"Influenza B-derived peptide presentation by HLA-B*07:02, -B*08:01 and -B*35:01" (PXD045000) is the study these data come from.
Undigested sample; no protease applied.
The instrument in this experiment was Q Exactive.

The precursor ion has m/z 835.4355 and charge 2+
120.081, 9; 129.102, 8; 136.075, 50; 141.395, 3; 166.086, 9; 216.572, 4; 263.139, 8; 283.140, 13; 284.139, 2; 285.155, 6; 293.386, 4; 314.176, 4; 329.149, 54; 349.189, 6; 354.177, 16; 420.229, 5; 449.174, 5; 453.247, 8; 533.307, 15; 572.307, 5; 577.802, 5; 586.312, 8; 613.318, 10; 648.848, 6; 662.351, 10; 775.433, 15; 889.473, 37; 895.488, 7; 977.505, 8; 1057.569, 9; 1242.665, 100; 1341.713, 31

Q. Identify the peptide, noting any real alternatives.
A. YGKAIELNPANAVYF
ID confidence: very high, 99%
Other candidates: -

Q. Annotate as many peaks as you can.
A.
120.081	immonium F
136.075	immonium Y
166.086	y1
263.139	internal VY
283.140	internal NPA
285.155	internal NAV
329.149	y2
349.189	b3
354.177	internal PANA
420.229	b4
453.247	internal PANAV
533.307	b5
577.802	b11-17^2
586.312	b11^2
613.318	b12-17^2
662.351	b6
775.433	b7
889.473	b8
1057.569	b10
1341.713	b13

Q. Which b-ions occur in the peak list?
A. b3, b4, b5, b6, b7, b8, b10, b11 and b13.

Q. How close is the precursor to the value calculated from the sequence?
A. Calculated m/z: 835.4329; error: +3.2 ppm.

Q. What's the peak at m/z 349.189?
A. Peak at m/z 349.189, assigned b3: the first 3 residues (YGK), charge 1+.